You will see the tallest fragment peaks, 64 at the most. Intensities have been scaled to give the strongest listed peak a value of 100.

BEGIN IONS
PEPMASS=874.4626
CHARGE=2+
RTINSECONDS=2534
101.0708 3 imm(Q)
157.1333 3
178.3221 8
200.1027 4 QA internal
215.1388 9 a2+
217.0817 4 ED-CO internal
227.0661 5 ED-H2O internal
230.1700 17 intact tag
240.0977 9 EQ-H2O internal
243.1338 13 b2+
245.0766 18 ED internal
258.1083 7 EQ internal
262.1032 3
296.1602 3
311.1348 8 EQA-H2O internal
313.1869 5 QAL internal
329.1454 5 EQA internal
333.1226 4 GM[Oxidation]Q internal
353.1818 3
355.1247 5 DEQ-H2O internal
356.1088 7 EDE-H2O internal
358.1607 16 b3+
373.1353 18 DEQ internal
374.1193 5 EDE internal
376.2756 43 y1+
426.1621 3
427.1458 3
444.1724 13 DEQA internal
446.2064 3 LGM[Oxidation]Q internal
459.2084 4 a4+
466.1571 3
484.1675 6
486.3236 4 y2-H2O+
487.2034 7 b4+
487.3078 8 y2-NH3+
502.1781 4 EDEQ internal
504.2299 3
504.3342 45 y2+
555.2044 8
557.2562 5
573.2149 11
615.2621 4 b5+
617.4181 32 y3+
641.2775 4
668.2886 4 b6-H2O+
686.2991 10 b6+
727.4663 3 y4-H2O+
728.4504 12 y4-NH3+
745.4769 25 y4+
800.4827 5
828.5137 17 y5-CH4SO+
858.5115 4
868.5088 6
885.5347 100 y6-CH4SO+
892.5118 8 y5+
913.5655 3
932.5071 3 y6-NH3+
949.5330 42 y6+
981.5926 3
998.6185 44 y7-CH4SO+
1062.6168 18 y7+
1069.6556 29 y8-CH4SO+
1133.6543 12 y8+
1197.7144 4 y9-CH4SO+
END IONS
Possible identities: {"IEDEQALGM[Oxidation]QLQK[TMT6plex]": "99%"}
Mods: oxidation on M9 and a TMT 6/10/11-plex tag on K13
Formula: C71[13C]4H127N18[15N]O26S
Calculated monoisotopic mass: 1746.9025 Da
Precursor error: +4.7 ppm
Intensity explained: 88%
Bond coverage: 11 of 12
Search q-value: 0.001
Measured neutral mass: 1746.911 Da
Residues whose order the peaks leave open: I1-E2

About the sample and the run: The sample was obtained from Mus musculus. Sample conditions: strain: C57BL/6J; material: quadriceps muscle; extract: TiO2 phosphopeptide enrichment (acetyl-lysine flow-through); sex: male; mixed groups: young, aged, aged + Corylin, pooled reference. enzyme=trypsin. The data come from Orbitrap Fusion Lumos.